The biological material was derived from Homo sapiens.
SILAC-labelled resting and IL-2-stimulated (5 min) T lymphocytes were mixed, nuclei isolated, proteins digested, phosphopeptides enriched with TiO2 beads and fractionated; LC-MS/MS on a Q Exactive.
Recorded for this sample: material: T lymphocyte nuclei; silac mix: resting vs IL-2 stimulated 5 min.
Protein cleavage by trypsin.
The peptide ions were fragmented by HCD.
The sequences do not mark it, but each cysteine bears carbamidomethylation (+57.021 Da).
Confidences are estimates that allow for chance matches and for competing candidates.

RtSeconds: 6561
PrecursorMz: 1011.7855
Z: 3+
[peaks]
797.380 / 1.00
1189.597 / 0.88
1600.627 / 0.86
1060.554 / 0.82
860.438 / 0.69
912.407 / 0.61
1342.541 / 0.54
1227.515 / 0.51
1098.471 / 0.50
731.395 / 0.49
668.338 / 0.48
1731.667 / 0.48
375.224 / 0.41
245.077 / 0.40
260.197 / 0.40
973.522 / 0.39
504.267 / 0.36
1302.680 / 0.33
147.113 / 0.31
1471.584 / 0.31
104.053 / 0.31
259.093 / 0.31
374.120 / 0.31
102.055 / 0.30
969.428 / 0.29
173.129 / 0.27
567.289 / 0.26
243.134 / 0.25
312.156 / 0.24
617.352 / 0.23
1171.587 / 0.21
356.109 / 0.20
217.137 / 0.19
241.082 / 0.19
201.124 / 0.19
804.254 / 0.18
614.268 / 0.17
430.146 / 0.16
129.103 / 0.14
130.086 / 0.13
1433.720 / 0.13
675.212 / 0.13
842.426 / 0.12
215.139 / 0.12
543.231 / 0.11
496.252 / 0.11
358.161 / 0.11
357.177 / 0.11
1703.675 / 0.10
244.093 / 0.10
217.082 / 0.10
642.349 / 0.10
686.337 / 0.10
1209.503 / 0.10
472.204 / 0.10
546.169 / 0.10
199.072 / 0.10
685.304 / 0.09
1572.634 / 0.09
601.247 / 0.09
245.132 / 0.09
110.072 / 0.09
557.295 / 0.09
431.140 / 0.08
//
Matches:
1. (pyro)-QVERATEDGEEDEEMIESIENLEDLK [secure, 99%]
Theoretical neutral mass: 3032.3292 Da
Mass error: +1.8 ppm
Explained intensity: 92%
Source protein: DNA replication licensing factor MCM2 (MCM2, P49736)
Location: 153-178
Protein's organism: Homo sapiens
Neutral mass: 3032.335 Da
Stretches of unproven order: Q1-R4
Marked peaks:
  102.055 imm(E)
  104.053 imm(M)
  129.103 y(1)-H2O
  130.086 y(1)-NH3
  147.113 y(1)
  173.129 int. SI-CO
  199.072 int. ES-H2O
  201.124 int. SI
  215.139 int. IE-CO
  217.082 int. ES
  217.137 int. MI-CO
  241.082 int. EE-H2O
  243.134 int. IE
  244.093 int. EN
  245.077 int. ED
  245.132 int. MI
  259.093 int. EE
  260.197 y(2)
  312.156 a(3)
  356.109 int. EED-H2O
  357.177 int. IEN
  358.161 int. LED
  374.120 int. EED
  375.224 y(3)
  431.140 int. EDGE
  472.204 int. NLED
  496.252 b(4)
  504.267 y(4)
  567.289 b(5)
  617.352 y(5)
  668.338 b(6)
  731.395 y(6)
  797.380 b(7)
  842.426 y(7)-H2O
  860.438 y(7)
  912.407 b(8)
  969.428 b(9)
  973.522 y(8)
  1060.554 y(9)
  1098.471 b(10)
  1171.587 y(10)-H2O
  1189.597 y(10)
  1209.503 b(11)-H2O
  1227.515 b(11)
  1302.680 y(11)
  1342.541 b(12)
  1433.720 y(12)
  1471.584 b(13)
  1572.634 a(14)
  1600.627 b(14)
  1703.675 a(15)
  1731.667 b(15)